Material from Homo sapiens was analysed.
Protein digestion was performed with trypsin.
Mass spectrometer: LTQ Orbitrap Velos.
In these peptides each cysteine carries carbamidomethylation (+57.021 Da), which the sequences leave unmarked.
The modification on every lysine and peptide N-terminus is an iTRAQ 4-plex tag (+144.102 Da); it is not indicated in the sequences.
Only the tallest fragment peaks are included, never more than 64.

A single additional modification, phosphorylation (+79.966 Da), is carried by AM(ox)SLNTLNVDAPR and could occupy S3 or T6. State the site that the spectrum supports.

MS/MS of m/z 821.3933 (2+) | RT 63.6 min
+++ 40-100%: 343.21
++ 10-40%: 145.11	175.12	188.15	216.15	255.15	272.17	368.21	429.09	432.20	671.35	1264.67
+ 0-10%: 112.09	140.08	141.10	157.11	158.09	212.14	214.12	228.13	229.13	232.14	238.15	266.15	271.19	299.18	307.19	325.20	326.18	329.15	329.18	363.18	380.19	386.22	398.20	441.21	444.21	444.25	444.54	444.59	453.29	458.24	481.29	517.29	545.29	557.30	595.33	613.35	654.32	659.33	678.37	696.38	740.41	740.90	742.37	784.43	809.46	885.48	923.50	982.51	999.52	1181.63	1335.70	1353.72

Supporting ion data: y8 at 885.48 and y9 at 999.52. Fit: S3, not T6. Assigned site S3: AM(ox)S(ph)LNTLNVDAPR.

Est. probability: 0.99
Identified fragments:
  112.09 Imm-R-NH3
  145.11 tag ion
  157.11 y1-H2O
  158.09 y1-NH3
  175.12 y1
  188.15 a1
  214.12 int(NV)
  216.15 b1
  228.13 int(LN)
  255.15 y2-NH3
  272.17 y2
  299.18 b2-CH4SO
  325.20 y3-H2O
  326.18 y3-NH3
  329.15 int(NVD)
  329.18 int(LNT)
  343.21 y3
  363.18 b2
  432.20 b3-H3PO4
  441.21 y4-NH3
  458.24 y4
  545.29 b4-H3PO4
  557.30 y5
  654.32 y6-NH3
  659.33 b5-H3PO4
  671.35 y6
  784.43 y7
  885.48 y8
  999.52 y9
  1181.63 y11-H3PO4